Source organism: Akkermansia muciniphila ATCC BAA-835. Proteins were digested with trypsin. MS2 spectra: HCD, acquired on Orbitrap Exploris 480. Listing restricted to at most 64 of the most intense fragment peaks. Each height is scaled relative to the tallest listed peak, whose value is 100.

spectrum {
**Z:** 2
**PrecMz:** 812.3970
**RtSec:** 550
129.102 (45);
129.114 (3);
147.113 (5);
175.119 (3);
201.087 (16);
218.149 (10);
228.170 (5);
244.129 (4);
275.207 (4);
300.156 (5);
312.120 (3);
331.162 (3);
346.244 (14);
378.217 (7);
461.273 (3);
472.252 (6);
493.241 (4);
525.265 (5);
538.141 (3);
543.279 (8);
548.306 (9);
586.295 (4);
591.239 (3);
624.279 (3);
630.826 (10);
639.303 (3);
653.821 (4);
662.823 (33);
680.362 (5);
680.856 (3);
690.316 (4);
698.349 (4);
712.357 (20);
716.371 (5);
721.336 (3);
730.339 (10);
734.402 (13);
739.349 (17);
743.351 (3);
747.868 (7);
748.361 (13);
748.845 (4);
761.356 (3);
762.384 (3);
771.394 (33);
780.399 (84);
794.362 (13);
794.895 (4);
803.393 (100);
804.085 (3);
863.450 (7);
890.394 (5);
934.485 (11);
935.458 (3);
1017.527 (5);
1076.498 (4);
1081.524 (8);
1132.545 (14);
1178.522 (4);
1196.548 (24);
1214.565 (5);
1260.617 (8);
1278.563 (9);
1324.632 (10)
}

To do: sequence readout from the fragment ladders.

Converting the precursor at m/z 812.3970 (2+) to neutral mass gives 1622.779 Da.

y series, reading in from the C-terminus, initial value water plus a proton (19.018):
y1 147.113: +128.095 = K
y2 218.149: +71.036 = A
y3 346.244: +128.095 = K
y4 461.273: +115.029 = D
y5 548.306: +87.033 = S
y? 734.402: +186.096 = possibly W, or S + V
y? 863.450: +129.048 = E
y? 934.485: +71.035 = A
y? 1081.524: +147.039 = M(+15.99)
y? 1196.548: +115.024 = D
y? 1324.632: +128.084 = K
The gap from the last y ion to the whole peptide (MH+) is 299.15, which corresponds to possibly L/I + W

Here is the b series, read from the N-terminus and starting from a proton (1.007):
b2 201.087: +200.080 = possibly A + E, or C + P
b3 300.156: +99.069 = V
b5 543.279: +243.123 = possibly D + K, or R + S
b6 690.316: +147.037 = M(+15.99)
b7 761.356: +71.040 = A
b8 890.394: +129.038 = E
b10 1076.498: +186.104 = possibly S + V
b12 1278.563: +202.065 = possibly A + M, or C + V, or D + S
Going from the last b ion to the whole peptide (MH+ minus water): 327.21 = a stretch of undetermined residues

Together the steps give (200.080 Da)VKDM(ox)AE(186.104 Da)SDKAK, with each open stretch written as its mass.

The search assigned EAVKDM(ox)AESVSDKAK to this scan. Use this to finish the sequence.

The gap of 200.080 is EA, calculated 200.080.
The gap of 186.104 is SV, calculated 186.100.
Whole peptide: calculated 1622.782 Da, measured 1622.779.

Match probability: 0.99
Explained peaks: [(129.102, "y1-H2O"), (147.113, "y1"), (201.087, "b2"), (218.149, "y2"), (228.170, "internal-VK"), (244.129, "internal-KD"), (300.156, "b3"), (331.162, "internal-SDK"), (346.244, "y3"), (461.273, "y4"), (525.265, "b5-H2O"), (543.279, "b5"), (548.306, "y5"), (630.826, "y12-CH4SO(2+)"), (653.821, "y12-H2O(2+)"), (662.823, "y12(2+)"), (680.362, "y13-CH4SO(2+)"), (690.316, "b6"), (712.357, "y13(2+)"), (730.339, "b14-H2O(2+)"), (734.402, "y7"), (739.349, "b14(2+)"), (743.351, "b7-H2O"), (747.868, "y14(2+)"), (761.356, "b7"), (780.399, "prec-CH4SO(2+)"), (803.393, "prec-H2O(2+)"), (863.450, "y8"), (890.394, "b8"), (934.485, "y9"), (1017.527, "y10-CH4SO"), (1076.498, "b10"), (1081.524, "y10"), (1132.545, "y11-CH4SO"), (1178.522, "y11-H2O"), (1196.548, "y11"), (1278.563, "b12"), (1324.632, "y12")]